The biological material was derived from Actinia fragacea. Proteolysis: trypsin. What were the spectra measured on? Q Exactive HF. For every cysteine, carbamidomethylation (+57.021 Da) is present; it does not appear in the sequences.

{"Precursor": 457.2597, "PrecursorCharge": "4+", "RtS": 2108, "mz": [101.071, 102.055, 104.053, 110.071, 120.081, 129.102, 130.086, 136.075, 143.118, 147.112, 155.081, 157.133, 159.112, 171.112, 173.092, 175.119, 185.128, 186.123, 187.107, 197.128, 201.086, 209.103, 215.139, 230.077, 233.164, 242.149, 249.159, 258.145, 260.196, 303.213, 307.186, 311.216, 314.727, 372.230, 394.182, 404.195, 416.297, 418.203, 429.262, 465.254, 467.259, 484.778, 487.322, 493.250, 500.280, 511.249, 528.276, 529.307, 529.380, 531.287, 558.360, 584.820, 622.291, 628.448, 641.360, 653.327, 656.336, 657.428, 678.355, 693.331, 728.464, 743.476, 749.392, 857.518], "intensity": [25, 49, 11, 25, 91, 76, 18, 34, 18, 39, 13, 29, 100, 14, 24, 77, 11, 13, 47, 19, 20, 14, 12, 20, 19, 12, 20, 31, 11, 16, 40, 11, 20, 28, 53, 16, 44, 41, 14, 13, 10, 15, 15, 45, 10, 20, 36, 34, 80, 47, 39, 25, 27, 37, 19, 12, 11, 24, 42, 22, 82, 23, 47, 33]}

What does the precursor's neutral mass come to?
1825.010 Da, i.e. (m/z − 1.00728) × 4.

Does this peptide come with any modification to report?
No reportable modification.

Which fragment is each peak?
175.119 y1; 303.213 y2; 416.297 y3; 529.380 y4; 186.123 b2; 528.276 b5; 641.360 y10-17^2+; 511.249 b5-17; 500.280 a5; 101.071 Q immonium; 136.075 Y immonium

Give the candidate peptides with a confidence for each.
KGNIDYITYTQILKR
Probability: 98%
Other possibilities: none in contention